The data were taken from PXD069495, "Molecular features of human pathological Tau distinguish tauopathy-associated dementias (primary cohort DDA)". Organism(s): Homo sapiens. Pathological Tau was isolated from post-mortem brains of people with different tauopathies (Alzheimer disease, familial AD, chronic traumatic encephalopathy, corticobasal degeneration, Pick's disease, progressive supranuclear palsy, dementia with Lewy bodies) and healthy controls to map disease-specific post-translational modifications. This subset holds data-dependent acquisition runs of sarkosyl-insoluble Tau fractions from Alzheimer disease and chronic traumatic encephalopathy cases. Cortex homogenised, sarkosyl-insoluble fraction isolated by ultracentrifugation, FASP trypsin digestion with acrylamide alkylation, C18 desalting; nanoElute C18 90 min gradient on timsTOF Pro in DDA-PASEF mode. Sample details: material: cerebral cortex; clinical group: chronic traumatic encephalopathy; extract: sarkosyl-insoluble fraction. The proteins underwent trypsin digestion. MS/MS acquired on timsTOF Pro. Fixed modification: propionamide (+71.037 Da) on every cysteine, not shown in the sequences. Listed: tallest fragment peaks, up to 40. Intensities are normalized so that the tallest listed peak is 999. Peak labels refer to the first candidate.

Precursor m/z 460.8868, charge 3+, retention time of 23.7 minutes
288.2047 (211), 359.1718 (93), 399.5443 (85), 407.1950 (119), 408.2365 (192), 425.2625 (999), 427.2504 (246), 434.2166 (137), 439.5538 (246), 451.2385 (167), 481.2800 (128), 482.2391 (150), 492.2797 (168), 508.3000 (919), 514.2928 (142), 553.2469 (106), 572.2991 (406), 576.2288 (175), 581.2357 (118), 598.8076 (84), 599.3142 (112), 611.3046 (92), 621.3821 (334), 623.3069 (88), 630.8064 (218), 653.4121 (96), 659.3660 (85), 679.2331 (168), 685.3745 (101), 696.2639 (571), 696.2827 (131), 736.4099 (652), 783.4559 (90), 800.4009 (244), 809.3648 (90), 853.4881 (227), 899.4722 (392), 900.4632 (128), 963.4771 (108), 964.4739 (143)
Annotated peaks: y2 at 288.2047, internal DKY at 407.1950, y3-NH3 at 408.2365, y3 at 425.2625, p-CH4SO+++ at 439.5538, y7++ at 482.2391, y4-CH4SO at 508.3000, a4 at 553.2469, y4 at 572.2991, b4 at 581.2357, y5-CH4SO at 621.3821, b5-NH3 at 679.2331, y5 at 685.3745, b5 at 696.2639, y6-CH4SO at 736.4099, y6 at 800.4009, b6 at 809.3648, y7-CH4SO at 899.4722, y7 at 963.4771
Top candidate: CDKYDIM(ox)HLR
Probability correct: 0.99
PTMs: oxidation on M7 | Monoisotopic mass: 1379.6326 Da | Precursor error: +4.3 ppm | Matched intensity: 68% | Bond coverage: 6 of 9 | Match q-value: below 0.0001 | Organism: Homo sapiens | Measured neutral mass: 1379.639 Da